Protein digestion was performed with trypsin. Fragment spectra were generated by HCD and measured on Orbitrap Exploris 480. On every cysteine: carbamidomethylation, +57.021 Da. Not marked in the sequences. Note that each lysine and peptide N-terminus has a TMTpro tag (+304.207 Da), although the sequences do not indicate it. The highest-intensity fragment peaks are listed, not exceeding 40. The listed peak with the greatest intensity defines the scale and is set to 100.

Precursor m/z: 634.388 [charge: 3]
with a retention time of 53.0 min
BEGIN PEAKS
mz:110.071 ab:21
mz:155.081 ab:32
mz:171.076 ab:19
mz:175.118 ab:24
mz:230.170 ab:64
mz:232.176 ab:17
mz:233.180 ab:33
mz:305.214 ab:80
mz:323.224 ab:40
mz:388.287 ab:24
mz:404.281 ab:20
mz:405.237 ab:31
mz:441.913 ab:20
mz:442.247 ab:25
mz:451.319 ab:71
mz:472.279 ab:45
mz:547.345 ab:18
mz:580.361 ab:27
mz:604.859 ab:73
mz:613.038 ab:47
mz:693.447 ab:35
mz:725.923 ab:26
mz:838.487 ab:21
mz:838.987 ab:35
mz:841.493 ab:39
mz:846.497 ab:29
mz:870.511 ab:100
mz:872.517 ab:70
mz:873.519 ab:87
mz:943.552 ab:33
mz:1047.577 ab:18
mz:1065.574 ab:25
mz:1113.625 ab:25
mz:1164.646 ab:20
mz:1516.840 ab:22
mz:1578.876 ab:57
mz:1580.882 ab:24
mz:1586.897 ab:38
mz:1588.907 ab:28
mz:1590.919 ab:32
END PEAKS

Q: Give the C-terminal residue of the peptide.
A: That is lysine (K).

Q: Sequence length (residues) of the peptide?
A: Number of residues: 9.

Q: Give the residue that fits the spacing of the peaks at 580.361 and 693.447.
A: Spacing 113.086 -> leucine or isoleucine (L/I), residue mass 113.084.

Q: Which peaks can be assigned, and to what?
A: [(451.319, "y1"), (580.361, "y2"), (693.447, "y3"), (1065.574, "y7"), (1164.646, "y8"), (547.345, "b5^2"), (604.859, "b6^2"), (725.923, "b8^2"), (305.214, "whole tag")]

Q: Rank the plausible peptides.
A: KVGAEDIEK (prob. 99%)

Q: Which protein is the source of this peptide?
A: Tumor necrosis factor receptor superfamily member 11B (TNFRSF11B, O00300), residues 306 to 314.

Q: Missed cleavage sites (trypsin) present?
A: Count: 1. Location: after K1.

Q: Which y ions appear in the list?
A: y1, y2, y3, y7 and y8.

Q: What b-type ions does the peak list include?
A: b5, b6 and b8.